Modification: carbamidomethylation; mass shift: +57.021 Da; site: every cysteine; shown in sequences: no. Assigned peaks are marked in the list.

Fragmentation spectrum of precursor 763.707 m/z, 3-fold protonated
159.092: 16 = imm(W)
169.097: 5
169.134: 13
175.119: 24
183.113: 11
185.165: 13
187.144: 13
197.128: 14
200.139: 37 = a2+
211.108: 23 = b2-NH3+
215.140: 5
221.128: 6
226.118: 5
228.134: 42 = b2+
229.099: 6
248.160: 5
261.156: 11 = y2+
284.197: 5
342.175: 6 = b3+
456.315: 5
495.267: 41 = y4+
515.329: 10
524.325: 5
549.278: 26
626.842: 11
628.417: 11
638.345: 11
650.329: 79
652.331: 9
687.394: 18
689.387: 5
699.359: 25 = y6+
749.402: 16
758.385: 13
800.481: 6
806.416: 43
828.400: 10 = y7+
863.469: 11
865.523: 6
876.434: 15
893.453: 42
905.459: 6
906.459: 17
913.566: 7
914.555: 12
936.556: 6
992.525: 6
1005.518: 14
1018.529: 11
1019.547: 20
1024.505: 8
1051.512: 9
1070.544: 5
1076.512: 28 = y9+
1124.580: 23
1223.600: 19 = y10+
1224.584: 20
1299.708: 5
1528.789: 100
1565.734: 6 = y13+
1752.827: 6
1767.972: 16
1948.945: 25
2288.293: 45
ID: NLNPVWNEVFTFEGFPHNK
Reliability: secure
Mods: none | Molecular formula: C108H149N27O29 | Monoisotopic mass: 2288.1015 Da | Matched intensity: 24% | Bonds covered: 9 of 18 | Protein match: C2 domain-containing protein (NEMVEDRAFT_v1g97106, A7RXY7) | Measured neutral mass: 2288.099 Da | Residues whose order the peaks leave open: N1-L2, P4-W6, N7-V9, T11-F12, G14-F15, P16-H17, N18-K19

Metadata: The sample material stems from Nematostella vectensis. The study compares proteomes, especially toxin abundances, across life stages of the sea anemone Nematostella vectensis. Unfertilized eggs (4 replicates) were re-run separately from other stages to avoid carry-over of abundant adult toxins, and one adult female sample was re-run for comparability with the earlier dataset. Proteins were digested with trypsin. The spectra were recorded on Q Exactive. Note that fragments of known charge are reported as if singly charged.